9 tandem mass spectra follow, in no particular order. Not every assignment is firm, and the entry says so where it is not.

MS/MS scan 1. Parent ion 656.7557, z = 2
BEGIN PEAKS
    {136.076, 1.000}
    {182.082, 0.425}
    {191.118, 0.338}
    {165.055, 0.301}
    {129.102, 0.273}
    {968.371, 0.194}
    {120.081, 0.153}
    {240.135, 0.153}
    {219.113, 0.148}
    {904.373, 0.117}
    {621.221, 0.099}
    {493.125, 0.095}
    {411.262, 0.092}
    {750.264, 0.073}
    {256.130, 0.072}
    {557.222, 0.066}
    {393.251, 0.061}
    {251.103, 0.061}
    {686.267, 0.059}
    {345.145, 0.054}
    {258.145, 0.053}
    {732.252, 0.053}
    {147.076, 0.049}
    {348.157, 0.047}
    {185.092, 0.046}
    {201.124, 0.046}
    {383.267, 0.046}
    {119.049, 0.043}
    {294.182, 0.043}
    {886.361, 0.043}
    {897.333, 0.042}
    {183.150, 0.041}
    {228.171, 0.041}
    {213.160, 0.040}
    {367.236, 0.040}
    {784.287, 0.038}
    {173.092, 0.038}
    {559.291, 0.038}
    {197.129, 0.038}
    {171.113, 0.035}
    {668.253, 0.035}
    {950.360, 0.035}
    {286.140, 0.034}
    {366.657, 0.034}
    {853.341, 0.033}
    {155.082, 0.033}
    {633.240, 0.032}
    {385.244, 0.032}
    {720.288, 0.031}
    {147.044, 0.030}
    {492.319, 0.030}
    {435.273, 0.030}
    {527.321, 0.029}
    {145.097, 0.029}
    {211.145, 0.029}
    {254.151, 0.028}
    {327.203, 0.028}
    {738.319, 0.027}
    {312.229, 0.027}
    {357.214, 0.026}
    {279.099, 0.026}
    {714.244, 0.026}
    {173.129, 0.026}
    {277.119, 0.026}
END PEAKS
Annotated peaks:
immonium F	120.081
immonium Y	136.076
y1	182.082
a2	191.118
b2	219.113
internal-EK-H2O	240.135
internal-DY-CO	251.103
internal-EK	258.145
internal-FE	277.119
internal-DY	279.099
y2	345.145
b3	348.157
internal-M[+15.9949]DDD	493.125
b5-CH4SO	559.291
b6	738.319
b7	853.341
b8-CH4SO	904.373
b8-H2O	950.360
b8	968.371
Call: AFEKM[+15.9949]DDDYY - 99%
PTMs: oxidation on M5
Intensity explained: 56%
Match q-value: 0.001
Protein: E2F-associated phosphoprotein (CELE_F48E8.2, Q09395)
Residues: 28-37

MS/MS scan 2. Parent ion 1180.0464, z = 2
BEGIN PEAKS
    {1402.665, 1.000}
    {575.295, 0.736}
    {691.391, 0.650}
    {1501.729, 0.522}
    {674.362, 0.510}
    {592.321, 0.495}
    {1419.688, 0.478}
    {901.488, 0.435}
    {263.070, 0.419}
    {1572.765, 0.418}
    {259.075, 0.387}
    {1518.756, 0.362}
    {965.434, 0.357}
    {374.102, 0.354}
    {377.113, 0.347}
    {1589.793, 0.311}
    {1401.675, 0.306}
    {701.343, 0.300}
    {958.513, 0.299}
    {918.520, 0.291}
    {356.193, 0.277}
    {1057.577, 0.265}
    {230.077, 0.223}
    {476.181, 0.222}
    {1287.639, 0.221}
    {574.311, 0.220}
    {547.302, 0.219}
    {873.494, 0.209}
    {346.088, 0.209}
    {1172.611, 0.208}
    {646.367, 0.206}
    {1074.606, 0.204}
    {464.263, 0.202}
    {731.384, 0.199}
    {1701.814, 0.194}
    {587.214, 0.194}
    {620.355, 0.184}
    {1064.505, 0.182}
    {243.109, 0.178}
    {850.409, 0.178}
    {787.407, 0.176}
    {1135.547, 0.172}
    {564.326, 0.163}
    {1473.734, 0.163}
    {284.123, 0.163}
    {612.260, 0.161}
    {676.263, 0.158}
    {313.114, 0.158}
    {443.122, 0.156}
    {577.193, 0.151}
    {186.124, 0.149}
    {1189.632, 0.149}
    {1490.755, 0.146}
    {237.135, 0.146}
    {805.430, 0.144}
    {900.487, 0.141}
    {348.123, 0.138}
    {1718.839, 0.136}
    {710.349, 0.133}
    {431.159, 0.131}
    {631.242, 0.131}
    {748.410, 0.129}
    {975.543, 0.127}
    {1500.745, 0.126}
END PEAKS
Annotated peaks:
internal-DN	230.077
internal-VH	237.135
b2	243.109
internal-M[+15.9949]D	263.070
internal-DDD	346.088
internal-AEM[+15.9949]	348.123
b3	356.193
internal-M[+15.9949]DN	377.113
internal-NIVH	464.263
internal-M[+15.9949]DNV	476.181
a5	564.326
b5-H2O	574.311
b5-NH3	575.295
b5	592.321
b6-NH3	674.362
b6	691.391
b14-H2O++	701.343
b14++	710.349
b7-NH3	731.384
b7	748.410
b8	805.430
b9-NH3	901.488
b9	918.520
b10-NH3	958.513
b10	975.543
b11-NH3	1057.577
b11	1074.606
b12-NH3	1172.611
b12	1189.632
b13-NH3	1287.639
b14-H2O	1401.675
b14-NH3	1402.665
b14	1419.688
a15	1490.755
b15-H2O	1500.745
b15-NH3	1501.729
b15	1518.756
b16-NH3	1572.765
b16	1589.793
b17-NH3	1701.814
b17	1718.839
Call: QNIVHVGGLGVDDDVAEM[+15.9949]DNVF - 99%
PTMs: oxidation on M18
Intensity explained: 73%
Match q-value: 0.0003
Protein: Putative UDP-glucuronosyltransferase ugt-46 (ugt-46, Q10941)
Residues: 262-283

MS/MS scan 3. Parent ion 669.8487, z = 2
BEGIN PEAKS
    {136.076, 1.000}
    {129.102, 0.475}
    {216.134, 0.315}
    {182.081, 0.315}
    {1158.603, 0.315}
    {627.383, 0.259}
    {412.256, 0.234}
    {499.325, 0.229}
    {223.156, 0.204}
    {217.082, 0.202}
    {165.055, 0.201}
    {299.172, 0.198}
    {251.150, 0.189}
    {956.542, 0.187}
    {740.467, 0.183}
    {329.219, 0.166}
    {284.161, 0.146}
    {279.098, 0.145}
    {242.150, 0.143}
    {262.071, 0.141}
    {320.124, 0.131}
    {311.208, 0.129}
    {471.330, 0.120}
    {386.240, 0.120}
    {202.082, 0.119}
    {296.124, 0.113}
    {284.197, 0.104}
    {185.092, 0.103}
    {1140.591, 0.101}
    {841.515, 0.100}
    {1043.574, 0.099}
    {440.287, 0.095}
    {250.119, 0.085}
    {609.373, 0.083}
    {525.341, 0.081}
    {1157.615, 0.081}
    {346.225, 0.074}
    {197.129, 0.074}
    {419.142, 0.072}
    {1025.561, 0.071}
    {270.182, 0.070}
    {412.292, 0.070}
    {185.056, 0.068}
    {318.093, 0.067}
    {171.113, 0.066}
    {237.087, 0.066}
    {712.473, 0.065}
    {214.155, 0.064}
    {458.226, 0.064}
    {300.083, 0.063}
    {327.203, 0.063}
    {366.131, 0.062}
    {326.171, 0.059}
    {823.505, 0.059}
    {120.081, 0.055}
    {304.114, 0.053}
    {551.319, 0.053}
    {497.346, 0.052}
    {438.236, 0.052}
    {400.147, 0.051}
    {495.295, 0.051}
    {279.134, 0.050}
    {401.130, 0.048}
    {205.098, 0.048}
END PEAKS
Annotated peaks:
immonium Y	136.076
internal-IG	171.113
y1	182.081
internal-SN	202.082
internal-IQ-CO	214.155
b2	216.134
internal-TD	217.082
internal-IQ	242.150
y2-NH3	279.098
internal-IGI	284.197
y2	296.124
internal-GIQ	299.172
internal-TDS	304.114
b3-H2O	311.208
b3	329.219
y3-NH3	366.131
b4	386.240
b8-H2O++	412.256
internal-KIGI	412.292
internal-QLTD	458.226
a5	471.330
b5	499.325
b6-H2O	609.373
b6	627.383
a7	712.473
b7	740.467
b8-H2O	823.505
b8	841.515
b9	956.542
b10-H2O	1025.561
b10	1043.574
b11-NH3	1140.591
b11	1157.615
Call: SKIGIQLTDSNY - 99%
PTMs: none
Intensity explained: 62%
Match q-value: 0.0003
Protein: Phosphoenolpyruvate carboxykinase [GTP] (pck-2, O02286)
Residues: 185-196

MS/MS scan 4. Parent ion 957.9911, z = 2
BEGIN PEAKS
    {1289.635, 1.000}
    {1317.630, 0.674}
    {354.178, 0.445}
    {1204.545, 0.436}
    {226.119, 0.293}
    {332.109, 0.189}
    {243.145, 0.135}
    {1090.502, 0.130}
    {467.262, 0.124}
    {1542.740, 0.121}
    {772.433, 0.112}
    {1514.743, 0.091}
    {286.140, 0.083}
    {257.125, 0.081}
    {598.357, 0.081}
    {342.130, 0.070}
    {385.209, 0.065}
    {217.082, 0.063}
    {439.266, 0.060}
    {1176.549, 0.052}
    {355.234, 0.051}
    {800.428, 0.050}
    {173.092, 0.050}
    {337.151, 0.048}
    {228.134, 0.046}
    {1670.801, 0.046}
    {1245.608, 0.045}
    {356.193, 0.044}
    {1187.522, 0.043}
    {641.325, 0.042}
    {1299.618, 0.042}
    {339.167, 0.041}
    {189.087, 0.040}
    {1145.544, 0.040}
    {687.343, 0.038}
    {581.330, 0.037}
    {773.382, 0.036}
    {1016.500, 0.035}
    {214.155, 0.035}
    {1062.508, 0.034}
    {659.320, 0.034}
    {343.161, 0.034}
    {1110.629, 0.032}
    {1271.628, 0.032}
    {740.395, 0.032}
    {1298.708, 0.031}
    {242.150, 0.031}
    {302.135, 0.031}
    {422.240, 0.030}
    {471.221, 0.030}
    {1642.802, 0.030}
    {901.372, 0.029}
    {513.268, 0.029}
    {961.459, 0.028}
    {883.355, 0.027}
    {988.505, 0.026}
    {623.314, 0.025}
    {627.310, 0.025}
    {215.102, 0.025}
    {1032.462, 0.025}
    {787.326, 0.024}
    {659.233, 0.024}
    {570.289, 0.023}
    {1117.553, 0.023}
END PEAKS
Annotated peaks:
b2	173.092
b3	302.135
internal-PQQ	354.178
y3-H2O	355.234
internal-LPQQ	467.262
y5-NH3	581.330
y5	598.357
b12++	659.320
b7	773.382
b9	961.459
a10	1062.508
b10	1090.502
a11	1176.549
b11-NH3	1187.522
b11	1204.545
a12	1289.635
y11	1298.708
b12-H2O	1299.618
b12	1317.630
a14	1514.743
b14	1542.740
a15	1642.802
b15	1670.801
Call: TAETDVRSTENLPQQIL - 99%
PTMs: none
Intensity explained: 63%
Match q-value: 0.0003
Protein: phenylalanine--tRNA ligase (fars-1, Q9GYS8)
Residues: 58-74

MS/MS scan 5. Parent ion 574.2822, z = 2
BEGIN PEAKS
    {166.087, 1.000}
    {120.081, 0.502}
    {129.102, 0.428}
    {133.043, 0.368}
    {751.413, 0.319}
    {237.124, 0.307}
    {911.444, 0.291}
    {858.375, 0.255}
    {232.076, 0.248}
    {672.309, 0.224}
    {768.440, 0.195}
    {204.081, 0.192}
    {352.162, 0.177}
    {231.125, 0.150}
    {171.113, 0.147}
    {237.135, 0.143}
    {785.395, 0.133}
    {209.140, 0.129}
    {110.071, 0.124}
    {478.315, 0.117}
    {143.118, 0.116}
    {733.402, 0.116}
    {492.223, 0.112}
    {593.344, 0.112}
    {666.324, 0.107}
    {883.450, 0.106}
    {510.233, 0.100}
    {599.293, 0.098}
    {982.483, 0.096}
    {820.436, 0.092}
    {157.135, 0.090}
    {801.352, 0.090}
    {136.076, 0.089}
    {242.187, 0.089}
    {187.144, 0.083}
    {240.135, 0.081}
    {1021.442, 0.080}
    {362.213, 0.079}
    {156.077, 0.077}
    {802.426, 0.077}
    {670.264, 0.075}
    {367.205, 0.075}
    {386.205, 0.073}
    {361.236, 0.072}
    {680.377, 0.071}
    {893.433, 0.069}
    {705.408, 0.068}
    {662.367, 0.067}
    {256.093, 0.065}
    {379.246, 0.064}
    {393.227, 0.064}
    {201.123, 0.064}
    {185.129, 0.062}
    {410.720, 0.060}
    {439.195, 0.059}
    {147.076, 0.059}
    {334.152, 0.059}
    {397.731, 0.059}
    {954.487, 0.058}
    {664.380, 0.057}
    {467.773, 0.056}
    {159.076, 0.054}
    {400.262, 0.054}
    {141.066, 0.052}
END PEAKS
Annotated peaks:
immonium H	110.071
immonium F	120.081
immonium C(cam)	133.043
internal-SA-H2O	141.066
internal-SA	159.076
y1	166.087
internal-AC[+57.0215]-CO	204.081
internal-HV-CO	209.140
internal-AC[+57.0215]	232.076
y2	237.124
internal-HV	237.135
b2	242.187
internal-HVD	352.162
b3-H2O	361.236
b7-H2O++	367.205
b3	379.246
internal-HVDS	439.195
b4	478.315
b5	593.344
b6-H2O	662.367
b6	680.377
b7-H2O	733.402
b7	751.413
a8	883.450
b8-H2O	893.433
b8	911.444
a9	954.487
b9	982.483
Call: LKHVDSAC[+57.0215]AF - 99%
PTMs: carbamidomethylation on C8
Intensity explained: 57%
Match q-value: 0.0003
Protein: Probable delta-1-pyrroline-5-carboxylate synthase (alh-13, P54889)
Residues: 707-716

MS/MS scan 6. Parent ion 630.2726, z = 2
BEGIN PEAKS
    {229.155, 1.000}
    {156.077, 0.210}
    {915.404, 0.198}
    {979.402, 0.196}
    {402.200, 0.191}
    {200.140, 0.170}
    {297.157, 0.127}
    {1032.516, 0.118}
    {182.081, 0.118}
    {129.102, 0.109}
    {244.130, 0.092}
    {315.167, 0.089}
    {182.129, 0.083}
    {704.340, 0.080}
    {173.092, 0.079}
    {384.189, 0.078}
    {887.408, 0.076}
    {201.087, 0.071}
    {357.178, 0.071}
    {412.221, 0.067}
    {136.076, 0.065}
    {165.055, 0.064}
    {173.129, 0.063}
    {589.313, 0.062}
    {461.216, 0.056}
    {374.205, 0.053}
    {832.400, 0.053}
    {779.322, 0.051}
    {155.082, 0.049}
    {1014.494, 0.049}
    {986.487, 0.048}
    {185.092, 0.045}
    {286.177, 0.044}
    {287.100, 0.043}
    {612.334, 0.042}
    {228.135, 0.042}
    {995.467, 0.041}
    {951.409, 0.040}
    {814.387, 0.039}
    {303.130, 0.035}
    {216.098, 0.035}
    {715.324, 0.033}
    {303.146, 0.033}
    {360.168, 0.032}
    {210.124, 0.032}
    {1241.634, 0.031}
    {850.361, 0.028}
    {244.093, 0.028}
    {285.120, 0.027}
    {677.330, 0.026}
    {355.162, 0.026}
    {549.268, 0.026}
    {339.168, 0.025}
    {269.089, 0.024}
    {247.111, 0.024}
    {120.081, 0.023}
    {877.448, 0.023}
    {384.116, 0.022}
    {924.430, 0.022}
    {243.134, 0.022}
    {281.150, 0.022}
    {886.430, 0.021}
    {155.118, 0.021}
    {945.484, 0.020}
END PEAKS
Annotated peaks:
immonium Y	136.076
a2	173.092
y1	182.081
b2	201.087
a3	244.130
y2	281.150
b4-CH4SO	355.162
b8	850.361
b9-CH4SO	915.404
y8-CH4SO	924.430
a9	951.409
b9	979.402
y9-CH4SO	995.467
Call: AEAM[+15.9949]RMGSEVY - 45%; AEAMRM[+15.9949]GSEVY - 45%
Protein: Enolase (enol-1, Q27527)
Residues: 179-189

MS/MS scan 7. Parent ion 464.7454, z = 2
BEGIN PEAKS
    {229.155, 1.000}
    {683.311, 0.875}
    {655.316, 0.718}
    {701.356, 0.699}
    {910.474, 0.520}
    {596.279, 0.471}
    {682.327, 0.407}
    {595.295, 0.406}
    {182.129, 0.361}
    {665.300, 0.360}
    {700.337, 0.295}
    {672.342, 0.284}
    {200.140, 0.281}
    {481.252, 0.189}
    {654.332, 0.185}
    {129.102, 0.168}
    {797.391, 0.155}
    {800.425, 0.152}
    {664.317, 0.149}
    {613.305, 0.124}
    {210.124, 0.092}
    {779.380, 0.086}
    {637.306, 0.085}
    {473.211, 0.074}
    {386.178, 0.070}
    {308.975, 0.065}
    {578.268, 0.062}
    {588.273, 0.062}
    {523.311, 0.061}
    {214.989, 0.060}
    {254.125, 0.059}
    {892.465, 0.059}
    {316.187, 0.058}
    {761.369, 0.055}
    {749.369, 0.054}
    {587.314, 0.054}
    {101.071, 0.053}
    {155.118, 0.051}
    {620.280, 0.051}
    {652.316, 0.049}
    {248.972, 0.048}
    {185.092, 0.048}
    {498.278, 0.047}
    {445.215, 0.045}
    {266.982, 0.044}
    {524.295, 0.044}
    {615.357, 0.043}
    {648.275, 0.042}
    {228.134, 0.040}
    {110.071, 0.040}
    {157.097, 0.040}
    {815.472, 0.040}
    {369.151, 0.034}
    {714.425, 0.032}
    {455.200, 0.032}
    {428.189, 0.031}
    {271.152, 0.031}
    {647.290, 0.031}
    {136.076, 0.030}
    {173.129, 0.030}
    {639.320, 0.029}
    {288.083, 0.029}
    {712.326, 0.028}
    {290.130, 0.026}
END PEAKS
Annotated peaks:
a1	101.071
internal-SP-CO	157.097
internal-SP	185.092
a2	200.140
b2-H2O	210.124
b2	228.134
y2	229.155
internal-NR	271.152
y3	316.187
internal-NRD	386.178
internal-NRDS	473.211
b4-NH3	481.252
b4	498.278
y5	587.314
b5-H2O	595.295
b5-NH3	596.279
b5	613.305
a6	672.342
b6-H2O	682.327
b6-NH3	683.311
b6	700.337
y6	701.356
b7-H2O	779.380
b7	797.391
y7	800.425
Call: QVNRDSPL - 99%
PTMs: none
Intensity explained: 61%
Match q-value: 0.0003
Protein: Large ribosomal subunit protein mL37 (mrpl-37, O18199)
Residues: 209-216

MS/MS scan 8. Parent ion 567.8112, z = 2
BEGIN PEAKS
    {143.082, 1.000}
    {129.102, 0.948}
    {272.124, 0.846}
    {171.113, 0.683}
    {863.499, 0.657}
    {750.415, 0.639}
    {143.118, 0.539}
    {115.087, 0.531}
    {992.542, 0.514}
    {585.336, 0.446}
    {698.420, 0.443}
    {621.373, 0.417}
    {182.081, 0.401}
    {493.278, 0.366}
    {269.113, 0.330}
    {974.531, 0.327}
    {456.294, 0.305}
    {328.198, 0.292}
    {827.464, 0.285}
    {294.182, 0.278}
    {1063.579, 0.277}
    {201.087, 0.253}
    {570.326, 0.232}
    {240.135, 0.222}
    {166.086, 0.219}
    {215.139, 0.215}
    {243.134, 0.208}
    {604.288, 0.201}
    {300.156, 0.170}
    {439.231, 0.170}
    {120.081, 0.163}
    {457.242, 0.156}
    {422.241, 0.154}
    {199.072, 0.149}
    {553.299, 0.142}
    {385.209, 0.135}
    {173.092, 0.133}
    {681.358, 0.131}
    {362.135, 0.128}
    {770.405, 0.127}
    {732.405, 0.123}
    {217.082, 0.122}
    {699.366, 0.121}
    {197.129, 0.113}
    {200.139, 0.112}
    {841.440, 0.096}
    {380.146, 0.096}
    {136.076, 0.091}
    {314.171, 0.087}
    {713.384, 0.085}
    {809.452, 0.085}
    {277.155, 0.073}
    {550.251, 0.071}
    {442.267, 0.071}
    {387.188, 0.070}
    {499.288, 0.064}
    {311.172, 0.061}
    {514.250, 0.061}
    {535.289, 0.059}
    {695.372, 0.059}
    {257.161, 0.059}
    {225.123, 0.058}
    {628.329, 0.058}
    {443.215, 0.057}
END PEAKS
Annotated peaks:
a2	115.087
immonium F	120.081
b2	143.082
y1	166.086
internal-AE-CO	173.092
internal-KA	200.139
internal-AE	201.087
internal-EL-CO	215.139
internal-EL-H2O	225.123
internal-EL	243.134
internal-KAG	257.161
b3	272.124
y2-NH3	277.155
y2	294.182
internal-AEL	314.171
internal-KAGA	328.198
b4	385.209
y4	422.241
internal-LEKA	442.267
internal-AELE	443.215
y5	493.278
b5	514.250
y6	621.373
b7-H2O	695.372
b7	713.384
y7-H2O	732.405
y7	750.415
b8	770.405
b9	841.440
y8	863.499
y9-H2O	974.531
y9	992.542
y10	1063.579
Call: AAELEKAGAKF - 99%
PTMs: none
Intensity explained: 55%
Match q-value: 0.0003
Protein: Propionyl-CoA carboxylase alpha chain, mitochondrial (pcca-1, Q19842)
Residues: 139-149

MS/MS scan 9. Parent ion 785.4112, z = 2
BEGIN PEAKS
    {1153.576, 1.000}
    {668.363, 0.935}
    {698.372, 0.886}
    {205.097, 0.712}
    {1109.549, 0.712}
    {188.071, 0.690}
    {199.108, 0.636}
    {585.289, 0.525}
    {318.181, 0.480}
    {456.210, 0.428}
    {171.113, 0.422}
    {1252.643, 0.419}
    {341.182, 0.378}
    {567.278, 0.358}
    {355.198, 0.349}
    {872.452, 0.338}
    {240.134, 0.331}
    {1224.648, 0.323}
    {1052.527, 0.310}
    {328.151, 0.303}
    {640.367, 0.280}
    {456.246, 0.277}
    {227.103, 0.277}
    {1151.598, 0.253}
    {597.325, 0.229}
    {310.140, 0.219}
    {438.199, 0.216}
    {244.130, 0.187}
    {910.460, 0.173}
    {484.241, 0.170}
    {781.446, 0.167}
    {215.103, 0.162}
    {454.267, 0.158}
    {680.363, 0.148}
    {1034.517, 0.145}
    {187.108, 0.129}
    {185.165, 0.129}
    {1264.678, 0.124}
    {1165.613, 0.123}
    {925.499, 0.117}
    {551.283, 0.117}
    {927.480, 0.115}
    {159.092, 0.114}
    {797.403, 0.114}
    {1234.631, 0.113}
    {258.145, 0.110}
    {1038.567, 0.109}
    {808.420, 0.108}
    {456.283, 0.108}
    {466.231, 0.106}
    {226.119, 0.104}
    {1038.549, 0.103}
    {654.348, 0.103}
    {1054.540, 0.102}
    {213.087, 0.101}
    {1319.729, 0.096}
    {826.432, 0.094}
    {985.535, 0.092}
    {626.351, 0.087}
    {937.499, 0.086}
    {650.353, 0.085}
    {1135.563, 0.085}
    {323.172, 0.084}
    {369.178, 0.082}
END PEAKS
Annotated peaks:
immonium W	159.092
a2	171.113
internal-DV-CO	187.108
b2	199.108
y1	205.097
internal-PD	213.087
internal-DV	215.103
internal-PE	227.103
internal-EK-H2O	240.134
internal-DK	244.130
internal-EK	258.145
b3-H2O	310.140
y2	318.181
b3	328.151
internal-PDK	341.182
internal-PEK	355.198
internal-LPDK	454.267
internal-PDKD	456.210
b4	456.246
internal-KDVL	456.283
internal-PEKE	484.241
b5-H2O	567.278
b5	585.289
internal-PEKEL	597.325
internal-PDKDVL	668.363
b6-H2O	680.363
b6	698.372
y7	872.452
b8	910.460
y8	985.535
b9	1038.549
b10-H2O	1135.563
b10	1153.576
a11	1224.648
b11-H2O	1234.631
b11	1252.643
Call: TPEKELPDKDVLW - 99%
PTMs: none
Intensity explained: 71%
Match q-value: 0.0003
Protein: Putative phospholipase B-like 3 (Y54F10AM.8, Q9BL07)
Residues: 368-380

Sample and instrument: Sample source (organism): Caenorhabditis elegans. The proteins were cleaved with chymotrypsin.